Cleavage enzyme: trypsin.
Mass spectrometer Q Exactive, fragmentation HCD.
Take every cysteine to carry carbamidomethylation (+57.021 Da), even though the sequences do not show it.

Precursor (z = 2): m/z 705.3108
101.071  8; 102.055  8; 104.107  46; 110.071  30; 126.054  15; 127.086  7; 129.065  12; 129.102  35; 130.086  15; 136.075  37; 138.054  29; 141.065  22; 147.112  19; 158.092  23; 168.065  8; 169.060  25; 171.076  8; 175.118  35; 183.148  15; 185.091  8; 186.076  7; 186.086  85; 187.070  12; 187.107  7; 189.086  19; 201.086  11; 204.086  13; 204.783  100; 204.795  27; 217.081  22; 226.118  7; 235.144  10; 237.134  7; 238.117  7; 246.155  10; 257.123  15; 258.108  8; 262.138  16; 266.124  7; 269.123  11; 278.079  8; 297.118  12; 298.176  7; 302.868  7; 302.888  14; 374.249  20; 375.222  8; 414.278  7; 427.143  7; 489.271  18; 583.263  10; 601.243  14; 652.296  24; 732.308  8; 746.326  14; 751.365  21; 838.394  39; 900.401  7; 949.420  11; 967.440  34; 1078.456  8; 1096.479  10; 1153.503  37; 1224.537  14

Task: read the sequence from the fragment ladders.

Precursor at m/z 705.3108 and 2+, hence neutral mass 1408.607 Da.

With water plus a proton (19.018) as the starting point, the y ladder from the C-terminus reads:
y1 147.112: +128.094 = K
y2 262.138: +115.026 = D
y3 375.222: +113.084 = L/I
y4 489.271: +114.049 = N
y5 652.296: +163.025 = M(+31.99)
y6 751.365: +99.069 = V
y7 838.394: +87.029 = S
y8 967.440: +129.046 = E
y9 1096.479: +129.039 = E
y10 1153.503: +57.024 = G
y11 1224.537: +71.034 = A
Whole peptide (MH+) minus the last y ion: 185.08 = a gap (could be A + N, or G + Q, in either order)

b series, N-terminal end first, starting from the mass of a proton (1.007):
b2 186.086: +185.079 = a gap (could be A + N, or G + Q, in either order)
b3 257.123: +71.037 = A

These steps get as far as (185.079 Da)AGEESVM[Dioxidation]NLDK, leaving the gaps open. Read L as L or I.

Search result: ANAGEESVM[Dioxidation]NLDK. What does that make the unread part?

185.079 = AN (calculated 185.080)
Calculated mass 1408.614 Da; observed 1408.607 Da.

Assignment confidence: strong, 90%
Fragment assignments: 102.06 is immonium E | 129.10 is y1-H2O | 130.09 is y1-NH3 | 147.11 is y1 | 158.09 is a2 | 169.06 is b2-NH3 | 186.09 is b2 | 257.12 is b3 | 258.11 is AGE internal | 262.14 is y2 | 297.12 is b4-NH3 | 375.22 is y3 | 489.27 is y4 | 652.30 is y5 | 751.37 is y6 | 838.39 is y7 | 949.42 is y8-H2O | 967.44 is y8 | 1078.46 is y9-H2O | 1096.48 is y9 | 1153.50 is y10 | 1224.54 is y11